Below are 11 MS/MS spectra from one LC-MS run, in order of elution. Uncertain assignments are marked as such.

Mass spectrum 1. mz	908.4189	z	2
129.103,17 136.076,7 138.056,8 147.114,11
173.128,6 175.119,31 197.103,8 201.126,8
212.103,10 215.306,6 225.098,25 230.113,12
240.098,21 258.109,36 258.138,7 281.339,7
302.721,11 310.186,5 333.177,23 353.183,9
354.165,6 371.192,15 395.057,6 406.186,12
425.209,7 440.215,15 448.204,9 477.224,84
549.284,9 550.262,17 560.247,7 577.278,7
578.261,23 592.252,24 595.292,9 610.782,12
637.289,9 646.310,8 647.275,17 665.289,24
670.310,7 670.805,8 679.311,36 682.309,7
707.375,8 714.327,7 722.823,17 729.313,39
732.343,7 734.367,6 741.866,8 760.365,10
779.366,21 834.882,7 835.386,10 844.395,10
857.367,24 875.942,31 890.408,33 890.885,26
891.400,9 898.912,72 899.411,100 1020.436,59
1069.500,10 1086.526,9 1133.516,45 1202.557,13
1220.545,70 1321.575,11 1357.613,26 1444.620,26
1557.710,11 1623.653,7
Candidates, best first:
1. QELSHSLYQHDAAC[Carbamidomethyl]R picked at isotope +1, probability 99%
Protein: Pre-mRNA-processing factor 19 (prp-19, Q10051)
Residues: 102-116
Fragment ions: 136.076 -> immonium Y | 175.119 -> y1+ | 197.103 -> int SH-CO | 225.098 -> int SH | 230.113 -> a2+ | 240.098 -> b2-H2O+ | 258.109 -> b2+ | 353.183 -> b3-H2O+ | 354.165 -> b3-NH3+ | 371.192 -> b3+ | 406.186 -> y3+ | 440.215 -> b4-H2O+ | 477.224 -> y4+ | 577.278 -> b5-H2O+ | 578.261 -> b5-NH3+ | 592.252 -> y5+ | 595.292 -> b5+ | 610.782 -> y10++ | 665.289 -> b6-NH3+ | 670.310 -> y11-H2O++ | 670.805 -> y11-NH3++ | 679.311 -> y11++ | 682.309 -> b6+ | 722.823 -> y12++ | 729.313 -> y6+ | 732.343 -> b13-NH3++ | 779.366 -> y13++ | 834.882 -> y14-H2O++ | 835.386 -> y14-NH3++ | 857.367 -> y7+ | 898.912 -> prec-H2O++ | 899.411 -> prec-NH3++ | 1020.436 -> y8+ | 1069.500 -> b9-NH3+ | 1086.526 -> b9+ | 1133.516 -> y9+ | 1202.557 -> y10-H2O+ | 1220.545 -> y10+ | 1321.575 -> b11-NH3+ | 1357.613 -> y11+ | 1444.620 -> y12+ | 1557.710 -> y13+

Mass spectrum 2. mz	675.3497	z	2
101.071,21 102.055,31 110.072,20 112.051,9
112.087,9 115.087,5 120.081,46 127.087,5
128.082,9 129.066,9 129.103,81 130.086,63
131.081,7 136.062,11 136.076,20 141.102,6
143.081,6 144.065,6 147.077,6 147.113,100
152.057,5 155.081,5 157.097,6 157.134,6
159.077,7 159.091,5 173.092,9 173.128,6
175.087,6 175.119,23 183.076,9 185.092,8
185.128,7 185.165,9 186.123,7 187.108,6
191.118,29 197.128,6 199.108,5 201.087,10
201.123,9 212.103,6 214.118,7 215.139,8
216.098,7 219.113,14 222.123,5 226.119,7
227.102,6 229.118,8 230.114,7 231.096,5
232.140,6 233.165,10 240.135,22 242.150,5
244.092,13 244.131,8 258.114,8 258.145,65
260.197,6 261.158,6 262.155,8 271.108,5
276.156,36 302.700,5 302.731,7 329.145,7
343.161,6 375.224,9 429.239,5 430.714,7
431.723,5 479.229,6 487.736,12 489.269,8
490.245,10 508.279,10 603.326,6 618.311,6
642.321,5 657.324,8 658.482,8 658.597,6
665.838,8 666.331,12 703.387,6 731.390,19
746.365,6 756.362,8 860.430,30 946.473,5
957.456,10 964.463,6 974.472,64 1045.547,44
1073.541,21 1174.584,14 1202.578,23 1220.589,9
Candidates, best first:
1. AFDRLQENVEK picked at isotope +1, probability 99%
Protein: Myosin-1 (myo-1, P02567)
Residues: 1867-1877
Fragment ions: 101.071 -> immonium Q | 102.055 -> immonium E | 112.087 -> immonium R-NH3 | 120.081 -> immonium F | 129.103 -> y1-H2O+ | 130.086 -> y1-NH3+ | 147.113 -> y1+ | 186.123 -> int NV-CO | 191.118 -> a2+ | 201.123 -> int VE-CO | 214.118 -> int NV | 216.098 -> int EN-CO | 219.113 -> b2+ | 229.118 -> int VE | 242.150 -> int LQ | 244.092 -> int EN | 258.145 -> y2-H2O+ | 276.156 -> y2+ | 343.161 -> int ENV | 375.224 -> y3+ | 430.714 -> b7++ | 479.229 -> b8-NH3++ | 487.736 -> b8++ | 489.269 -> y4+ | 490.245 -> b4+ | 508.279 -> y8++ | 603.326 -> b5+ | 618.311 -> y5+ | 665.838 -> prec-H2O++ | 666.331 -> prec-NH3++ | 703.387 -> a6+ | 731.390 -> b6+ | 746.365 -> y6+ | 860.430 -> b7+ | 946.473 -> a8+ | 957.456 -> b8-NH3+ | 974.472 -> b8+ | 1045.547 -> a9+ | 1073.541 -> b9+ | 1174.584 -> a10+ | 1202.578 -> b10+

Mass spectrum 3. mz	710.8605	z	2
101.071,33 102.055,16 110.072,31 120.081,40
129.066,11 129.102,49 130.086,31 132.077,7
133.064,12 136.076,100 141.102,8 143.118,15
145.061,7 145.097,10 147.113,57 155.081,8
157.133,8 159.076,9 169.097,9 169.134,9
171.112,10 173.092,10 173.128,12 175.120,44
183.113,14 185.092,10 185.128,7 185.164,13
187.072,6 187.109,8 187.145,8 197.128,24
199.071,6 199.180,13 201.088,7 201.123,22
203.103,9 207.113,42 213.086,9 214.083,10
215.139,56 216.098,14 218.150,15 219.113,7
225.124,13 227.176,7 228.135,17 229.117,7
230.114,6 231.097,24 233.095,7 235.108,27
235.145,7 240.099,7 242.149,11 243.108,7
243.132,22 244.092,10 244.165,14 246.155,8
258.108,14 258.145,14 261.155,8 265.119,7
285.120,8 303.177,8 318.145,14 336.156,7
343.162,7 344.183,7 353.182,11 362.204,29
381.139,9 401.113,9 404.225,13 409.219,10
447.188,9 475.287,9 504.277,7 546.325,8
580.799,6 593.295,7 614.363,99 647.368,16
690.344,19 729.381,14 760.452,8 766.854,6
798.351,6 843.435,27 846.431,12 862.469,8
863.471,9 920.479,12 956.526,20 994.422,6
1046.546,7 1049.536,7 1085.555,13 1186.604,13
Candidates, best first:
1. AYTELNDPITQR, probability 99%
Protein: Lysine--tRNA ligase (kars-1, Q22099)
Residues: 478-489
Fragment ions: 101.071 -> immonium Q | 102.055 -> immonium E | 136.076 -> immonium Y | 175.120 -> y1+ | 207.113 -> a2+ | 235.108 -> b2+ | 303.177 -> y2+ | 318.145 -> b3-H2O+ | 336.156 -> b3+ | 343.162 -> int LND | 344.183 -> int TEL | 404.225 -> y3+ | 447.188 -> b4-H2O+ | 614.363 -> y5+ | 729.381 -> y6+ | 843.435 -> y7+ | 956.526 -> y8+ | 1085.555 -> y9+ | 1186.604 -> y10+

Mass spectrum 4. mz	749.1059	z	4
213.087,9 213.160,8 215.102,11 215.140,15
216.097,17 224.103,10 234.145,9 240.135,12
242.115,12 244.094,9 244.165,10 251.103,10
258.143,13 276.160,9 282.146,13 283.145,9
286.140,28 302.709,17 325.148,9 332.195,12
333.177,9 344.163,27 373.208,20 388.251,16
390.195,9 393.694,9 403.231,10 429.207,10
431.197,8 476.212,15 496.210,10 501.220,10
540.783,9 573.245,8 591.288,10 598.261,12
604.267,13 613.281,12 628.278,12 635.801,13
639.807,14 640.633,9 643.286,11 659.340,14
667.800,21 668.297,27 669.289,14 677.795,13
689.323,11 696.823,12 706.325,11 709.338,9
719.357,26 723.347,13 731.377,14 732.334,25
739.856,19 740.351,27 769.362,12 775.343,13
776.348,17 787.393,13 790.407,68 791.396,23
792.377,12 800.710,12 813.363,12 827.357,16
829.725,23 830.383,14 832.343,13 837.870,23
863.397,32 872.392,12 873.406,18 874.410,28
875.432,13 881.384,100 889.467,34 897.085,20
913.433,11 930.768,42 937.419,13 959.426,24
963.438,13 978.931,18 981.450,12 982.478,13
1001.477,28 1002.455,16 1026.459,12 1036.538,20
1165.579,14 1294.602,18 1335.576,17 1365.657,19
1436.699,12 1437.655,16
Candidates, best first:
1. TTTTTSSSSHGGVSAGHAAEEFVASAEREK picked at isotope +1, probability 99%
Protein: Intermediate filament protein ifb-2 (ifb-2, Q19286)
Residues: 11-40
Fragment ions: 216.097 -> int SAG | 258.143 -> y2-H2O+ | 276.160 -> y2+ | 286.140 -> b3-H2O+ | 719.357 -> y6+ | 787.393 -> y14++ | 790.407 -> y7+ | 800.710 -> y24+++ | 829.725 -> y25+++ | 863.397 -> y26+++ | 889.467 -> y8+ | 897.085 -> y27+++ | 930.768 -> y28+++ | 978.931 -> b21++ | 1001.477 -> y20++ | 1036.538 -> y9+ | 1165.579 -> y10+ | 1294.602 -> y11+ | 1365.657 -> y12+ | 1436.699 -> y13+ | 1437.655 -> y29-NH3++

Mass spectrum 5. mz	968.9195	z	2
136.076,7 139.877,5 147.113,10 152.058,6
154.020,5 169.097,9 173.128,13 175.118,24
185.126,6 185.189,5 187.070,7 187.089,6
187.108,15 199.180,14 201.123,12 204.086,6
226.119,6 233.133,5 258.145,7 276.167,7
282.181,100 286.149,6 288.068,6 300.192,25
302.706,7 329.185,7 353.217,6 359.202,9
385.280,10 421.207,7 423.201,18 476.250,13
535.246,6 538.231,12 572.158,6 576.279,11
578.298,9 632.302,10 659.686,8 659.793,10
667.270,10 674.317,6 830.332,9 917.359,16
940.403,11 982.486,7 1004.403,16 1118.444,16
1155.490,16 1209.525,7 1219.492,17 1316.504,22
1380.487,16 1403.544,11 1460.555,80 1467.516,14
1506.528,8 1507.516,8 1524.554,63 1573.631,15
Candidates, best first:
1. VSLIGSC[Carbamidomethyl]TN[Deamidated]SSYEDM[Oxidation]TR, probability 25%
Fragment ions: 136.076 -> immonium Y | 169.097 -> b2-H2O+ | 173.128 -> int SL-CO | 175.118 -> y1+ | 187.108 -> b2+ | 201.123 -> int SL | 258.145 -> int IGS | 276.167 -> y2+ | 282.181 -> b3-H2O+ | 300.192 -> b3+ | 359.202 -> y3-CH4SO+ | 423.201 -> y3+ | 538.231 -> y4+ | 667.270 -> y5+ | 830.332 -> y6+ | 917.359 -> y7+ | 940.403 -> y8-CH4SO+ | 1004.403 -> y8+ | 1316.504 -> y11-CH4SO+ | 1380.487 -> y11+ | 1460.555 -> y13-CH4SO+ | 1467.516 -> y12+ | 1506.528 -> y13-H2O+ | 1507.516 -> y13-NH3+ | 1524.554 -> y13+ | 1573.631 -> y14-CH4SO+

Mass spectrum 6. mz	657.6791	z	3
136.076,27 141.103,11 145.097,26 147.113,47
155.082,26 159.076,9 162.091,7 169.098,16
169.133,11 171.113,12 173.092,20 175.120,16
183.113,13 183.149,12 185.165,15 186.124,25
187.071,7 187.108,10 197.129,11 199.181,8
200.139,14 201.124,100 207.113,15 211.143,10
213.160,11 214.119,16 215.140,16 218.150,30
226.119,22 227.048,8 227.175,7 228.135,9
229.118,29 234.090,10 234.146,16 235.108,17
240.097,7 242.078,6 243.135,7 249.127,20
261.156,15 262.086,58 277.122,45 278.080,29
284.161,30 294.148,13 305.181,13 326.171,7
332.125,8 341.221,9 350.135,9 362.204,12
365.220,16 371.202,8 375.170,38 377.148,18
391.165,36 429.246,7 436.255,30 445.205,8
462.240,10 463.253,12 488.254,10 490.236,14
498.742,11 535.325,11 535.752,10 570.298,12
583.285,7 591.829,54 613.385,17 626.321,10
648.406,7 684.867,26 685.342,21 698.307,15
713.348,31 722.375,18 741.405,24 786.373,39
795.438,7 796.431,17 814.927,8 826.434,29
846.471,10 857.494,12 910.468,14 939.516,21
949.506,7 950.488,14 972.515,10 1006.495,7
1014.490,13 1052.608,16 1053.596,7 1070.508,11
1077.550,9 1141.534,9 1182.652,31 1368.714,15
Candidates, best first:
1. IM[Dioxidation]NVIGEPIDERGPIASK, probability 85%
Protein: ATP synthase subunit beta, mitochondrial (atp-2, P46561)
Residues: 153-170
Fragment ions: 147.113 -> y1+ | 201.124 -> y4-NH3++ | 234.146 -> y2+ | 249.127 -> a2+ | 277.122 -> b2+ | 305.181 -> y3+ | 326.171 -> int PID | 377.148 -> int M[Dioxidation]NV | 391.165 -> b3+ | 429.246 -> y8++ | 462.240 -> a4+ | 490.236 -> b4+ | 591.829 -> y11++ | 684.867 -> y13++ | 741.405 -> y14++ | 857.494 -> y8+ | 972.515 -> y9+ | 1182.652 -> y11+ | 1368.714 -> y13+

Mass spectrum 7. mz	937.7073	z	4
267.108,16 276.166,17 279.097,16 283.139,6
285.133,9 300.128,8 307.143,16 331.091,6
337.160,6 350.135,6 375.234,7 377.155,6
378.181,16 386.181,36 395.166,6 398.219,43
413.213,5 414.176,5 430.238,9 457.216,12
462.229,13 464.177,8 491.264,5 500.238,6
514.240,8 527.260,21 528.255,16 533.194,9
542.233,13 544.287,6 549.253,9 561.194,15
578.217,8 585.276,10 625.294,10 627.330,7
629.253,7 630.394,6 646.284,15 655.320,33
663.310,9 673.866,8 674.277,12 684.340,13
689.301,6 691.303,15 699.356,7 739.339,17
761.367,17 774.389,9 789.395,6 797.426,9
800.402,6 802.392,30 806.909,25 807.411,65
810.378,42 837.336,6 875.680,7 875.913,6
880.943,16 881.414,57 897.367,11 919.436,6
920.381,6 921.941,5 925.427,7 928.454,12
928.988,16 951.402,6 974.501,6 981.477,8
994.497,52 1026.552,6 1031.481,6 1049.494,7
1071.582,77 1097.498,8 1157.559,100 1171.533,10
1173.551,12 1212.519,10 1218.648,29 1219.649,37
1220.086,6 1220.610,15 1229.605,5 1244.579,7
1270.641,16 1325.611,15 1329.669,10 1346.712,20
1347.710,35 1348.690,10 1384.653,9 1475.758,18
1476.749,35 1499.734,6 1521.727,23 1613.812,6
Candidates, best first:
1. TFHAQVIIM[Oxidation]NHPGQISNGYTPVLDC[Carbamidomethyl]HTAHIAC[Carbamidomethyl]K picked at isotope +1, probability 60%
2. TFHAQVIIM[Oxidation]N[Deamidated]HPGQISNGYTPVLDC[Carbamidomethyl]HTAHIAC[Carbamidomethyl]K, probability 20%
3. TFHAQVIIMNHP[Oxidation]GQISNGYTPVLDC[Carbamidomethyl]HTAHIAC[Carbamidomethyl]K picked at isotope +1, probability 15%
Protein: Elongation factor 1-alpha (eef-1A.1, P53013)
Residues: 339-371
Fragment ions, assuming the first: 307.143 -> y2+ | 378.181 -> y3+ | 386.181 -> b3+ | 457.216 -> b4+ | 491.264 -> y4+ | 549.253 -> y9++ | 585.276 -> b5+ | 663.310 -> y11++ | 684.340 -> b6+ | 699.356 -> y6+ | 761.367 -> y13++ | 797.426 -> b7+ | 800.402 -> y7+ | 921.941 -> y16++ | 981.477 -> b18++ | 1097.498 -> y9+ | 1171.533 -> y21++ | 1212.519 -> y10+ | 1220.086 -> y22++ | 1325.611 -> y11+ | 1521.727 -> y13+

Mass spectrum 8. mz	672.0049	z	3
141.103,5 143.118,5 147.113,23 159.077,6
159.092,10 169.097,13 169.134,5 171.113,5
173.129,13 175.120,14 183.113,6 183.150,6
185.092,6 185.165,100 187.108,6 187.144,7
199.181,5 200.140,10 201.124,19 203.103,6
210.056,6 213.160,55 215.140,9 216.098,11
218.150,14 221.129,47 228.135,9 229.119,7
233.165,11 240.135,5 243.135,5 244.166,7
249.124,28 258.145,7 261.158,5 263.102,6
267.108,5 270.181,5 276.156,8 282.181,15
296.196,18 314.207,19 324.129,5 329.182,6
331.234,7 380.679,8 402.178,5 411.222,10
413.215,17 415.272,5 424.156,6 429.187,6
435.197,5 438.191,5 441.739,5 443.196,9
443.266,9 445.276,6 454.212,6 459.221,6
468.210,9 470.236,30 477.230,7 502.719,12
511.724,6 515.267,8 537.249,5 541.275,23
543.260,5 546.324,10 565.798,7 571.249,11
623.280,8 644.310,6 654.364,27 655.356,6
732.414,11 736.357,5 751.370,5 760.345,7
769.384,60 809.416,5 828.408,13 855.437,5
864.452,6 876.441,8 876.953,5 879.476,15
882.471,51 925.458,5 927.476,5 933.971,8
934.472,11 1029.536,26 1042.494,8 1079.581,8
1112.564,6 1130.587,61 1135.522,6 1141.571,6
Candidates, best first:
1. FN[Deamidated]GGGHINHSIFWTNLAK, probability 98%
Fragment ions: 147.113 -> y1+ | 159.092 -> immonium W | 200.140 -> y2-H2O+ | 201.124 -> y2-NH3+ | 218.150 -> y2+ | 263.102 -> b2+ | 314.207 -> y3-NH3+ | 331.234 -> y3+ | 445.276 -> y4+ | 468.210 -> b9++ | 502.719 -> b10-H2O++ | 511.724 -> b10++ | 546.324 -> y5+ | 732.414 -> y6+ | 876.441 -> y16++ | 879.476 -> y7+ | 933.971 -> y17++ | 934.472 -> y17++ M+1 | 1079.581 -> y9+ | 1135.522 -> b11+

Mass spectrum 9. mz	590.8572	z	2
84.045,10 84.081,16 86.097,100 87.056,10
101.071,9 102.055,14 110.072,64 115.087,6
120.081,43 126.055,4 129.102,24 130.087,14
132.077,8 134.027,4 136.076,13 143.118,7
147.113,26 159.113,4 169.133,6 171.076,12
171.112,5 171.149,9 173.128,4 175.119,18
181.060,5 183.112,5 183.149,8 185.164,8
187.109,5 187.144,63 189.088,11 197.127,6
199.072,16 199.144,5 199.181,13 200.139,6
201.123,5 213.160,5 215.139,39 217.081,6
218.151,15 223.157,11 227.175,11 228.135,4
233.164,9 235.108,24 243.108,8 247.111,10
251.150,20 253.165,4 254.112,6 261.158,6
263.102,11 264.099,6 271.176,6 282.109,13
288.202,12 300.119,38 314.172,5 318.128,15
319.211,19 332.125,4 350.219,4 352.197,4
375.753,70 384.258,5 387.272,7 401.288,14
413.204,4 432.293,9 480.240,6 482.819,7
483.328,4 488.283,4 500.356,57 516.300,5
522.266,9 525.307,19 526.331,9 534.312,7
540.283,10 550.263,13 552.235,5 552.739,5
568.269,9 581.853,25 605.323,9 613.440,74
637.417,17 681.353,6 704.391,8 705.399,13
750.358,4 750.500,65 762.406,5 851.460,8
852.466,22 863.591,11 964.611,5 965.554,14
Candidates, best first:
1. ESTLHLVLRL, probability 99%
Fragment ions: 84.045 -> immonium E-H2O | 86.097 -> immonium L/I | 102.055 -> a1+ | 110.072 -> immonium H | 185.164 -> int LV-CO | 187.144 -> int TL-CO | 189.088 -> a2+ | 197.127 -> int TL-H2O | 199.072 -> b2-H2O+ | 213.160 -> int LV | 215.139 -> int TL | 217.081 -> b2+ | 223.157 -> int LH-CO | 251.150 -> int LH | 271.176 -> y2-NH3+ | 288.202 -> y2+ | 300.119 -> b3-H2O+ | 318.128 -> b3+ | 350.219 -> int HLV | 352.197 -> int TLH | 375.753 -> y6++ | 384.258 -> y3-NH3+ | 401.288 -> y3+ | 413.204 -> b4-H2O+ | 432.293 -> y7++ | 482.819 -> y8++ | 483.328 -> y4-NH3+ | 500.356 -> y4+ | 516.300 -> b9-H2O++ | 525.307 -> b9++ | 526.331 -> y9++ | 550.263 -> b5-H2O+ | 568.269 -> b5+ | 581.853 -> prec-H2O++ | 613.440 -> y5+ | 681.353 -> b6+ | 750.500 -> y6+ | 762.406 -> b7-H2O+ | 863.591 -> y7+

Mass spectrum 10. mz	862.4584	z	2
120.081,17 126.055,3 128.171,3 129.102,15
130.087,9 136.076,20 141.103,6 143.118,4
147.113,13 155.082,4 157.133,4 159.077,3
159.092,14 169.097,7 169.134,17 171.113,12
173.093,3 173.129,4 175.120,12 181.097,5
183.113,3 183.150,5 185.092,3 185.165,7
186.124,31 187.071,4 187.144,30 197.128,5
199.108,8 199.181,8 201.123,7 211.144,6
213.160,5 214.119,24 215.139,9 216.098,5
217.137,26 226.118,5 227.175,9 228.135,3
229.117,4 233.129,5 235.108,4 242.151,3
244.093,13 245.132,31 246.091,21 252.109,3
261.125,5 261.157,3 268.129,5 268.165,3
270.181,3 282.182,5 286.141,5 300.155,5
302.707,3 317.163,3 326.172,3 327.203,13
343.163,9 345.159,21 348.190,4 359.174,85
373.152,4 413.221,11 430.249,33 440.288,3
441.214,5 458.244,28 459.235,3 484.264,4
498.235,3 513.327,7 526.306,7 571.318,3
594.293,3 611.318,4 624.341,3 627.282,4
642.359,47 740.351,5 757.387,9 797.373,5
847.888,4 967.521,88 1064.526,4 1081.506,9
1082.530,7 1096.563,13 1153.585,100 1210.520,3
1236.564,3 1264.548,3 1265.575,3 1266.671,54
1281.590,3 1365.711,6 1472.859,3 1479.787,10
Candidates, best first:
1. IMNVIGEPIDERGPIA, probability 99%
Protein: ATP synthase subunit beta, mitochondrial (atp-2, P46561)
Residues: 153-168
Fragment ions: 143.118 -> int IG-CO | 155.082 -> int GP | 159.077 -> int GE-CO | 171.113 -> int IG | 183.150 -> int PI-CO | 185.165 -> int VI-CO | 186.124 -> int NV-CO | 187.071 -> int GE | 201.123 -> int ID-CO | 211.144 -> int PI | 213.160 -> int VI | 214.119 -> int NV | 217.137 -> a2+ | 229.117 -> int ID | 245.132 -> b2+ | 246.091 -> int MN | 268.165 -> int GPI | 270.181 -> int VIG | 282.182 -> y3-H2O+ | 300.155 -> int IGE | 326.172 -> int PID | 327.203 -> int NVI | 345.159 -> int MNV | 359.174 -> b3+ | 430.249 -> a4+ | 441.214 -> b4-NH3+ | 458.244 -> b4+ | 484.264 -> y9++ | 611.318 -> b6-NH3+ | 624.341 -> y6-H2O+ | 642.359 -> y6+ | 757.387 -> b7+ | 967.521 -> b9+ | 1096.563 -> y10+ | 1153.585 -> y11+ | 1266.671 -> y12+ | 1479.787 -> y14+

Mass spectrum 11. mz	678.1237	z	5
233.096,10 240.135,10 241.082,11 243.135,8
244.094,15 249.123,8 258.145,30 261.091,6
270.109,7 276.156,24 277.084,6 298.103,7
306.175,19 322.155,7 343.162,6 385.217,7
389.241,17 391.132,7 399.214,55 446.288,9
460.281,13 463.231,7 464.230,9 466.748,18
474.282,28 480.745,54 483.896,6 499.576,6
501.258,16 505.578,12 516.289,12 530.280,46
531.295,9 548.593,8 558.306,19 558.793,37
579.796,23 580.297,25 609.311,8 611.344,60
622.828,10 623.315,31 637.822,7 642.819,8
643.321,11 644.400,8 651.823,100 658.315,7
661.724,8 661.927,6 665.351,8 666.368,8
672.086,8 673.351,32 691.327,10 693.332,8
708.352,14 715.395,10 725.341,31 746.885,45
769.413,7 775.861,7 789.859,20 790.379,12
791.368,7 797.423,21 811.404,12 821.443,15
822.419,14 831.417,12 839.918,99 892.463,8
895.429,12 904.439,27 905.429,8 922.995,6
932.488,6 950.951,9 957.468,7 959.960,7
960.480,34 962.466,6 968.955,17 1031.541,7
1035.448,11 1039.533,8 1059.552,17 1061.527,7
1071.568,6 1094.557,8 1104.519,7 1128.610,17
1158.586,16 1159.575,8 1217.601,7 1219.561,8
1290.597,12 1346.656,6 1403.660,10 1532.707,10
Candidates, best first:
1. RAFVHWYVGEGM[Oxidation]EEGEFTEAREDLAALEK picked at isotope +1, probability 99%
Fragment ions: 243.135 -> int LE | 244.094 -> int GEG | 249.123 -> int FT | 258.145 -> y2-H2O+ | 276.156 -> y2+ | 277.084 -> int M[Oxidation]E | 306.175 -> b5++ | 343.162 -> int VGEG | 389.241 -> y3+ | 399.214 -> b6++ | 446.288 -> a4+ | 460.281 -> y4+ | 474.282 -> b4+ | 480.745 -> b7++ | 483.896 -> b12+++ | 530.280 -> b8++ | 558.306 -> y10++ | 558.793 -> b9++ | 611.344 -> b5+ | 622.828 -> y11++ | 623.315 -> b10++ | 642.819 -> b11-H2O++ | 643.321 -> b11-H2O++ M+1 | 644.400 -> y6+ | 651.823 -> b11++ | 673.351 -> y12++ | 725.341 -> b12++ | 746.885 -> y13++ | 789.859 -> b13++ | 797.423 -> b6+ | 811.404 -> y14++ | 839.918 -> y15++ | 895.429 -> y16-H2O++ | 904.439 -> y16++ | 932.488 -> a7+ | 959.960 -> y17-H2O++ | 960.480 -> b7+ | 968.955 -> y17++ | 1059.552 -> b8+

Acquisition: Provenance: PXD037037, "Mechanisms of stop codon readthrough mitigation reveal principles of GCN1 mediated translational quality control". Species listed for the study: Caenorhabditis elegans and Homo sapiens. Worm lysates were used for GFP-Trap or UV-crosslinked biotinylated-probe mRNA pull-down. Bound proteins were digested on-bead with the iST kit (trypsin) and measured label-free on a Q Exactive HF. Cleaved with trypsin. The instrument in this experiment was Q Exactive HF; ions were fragmented by HCD.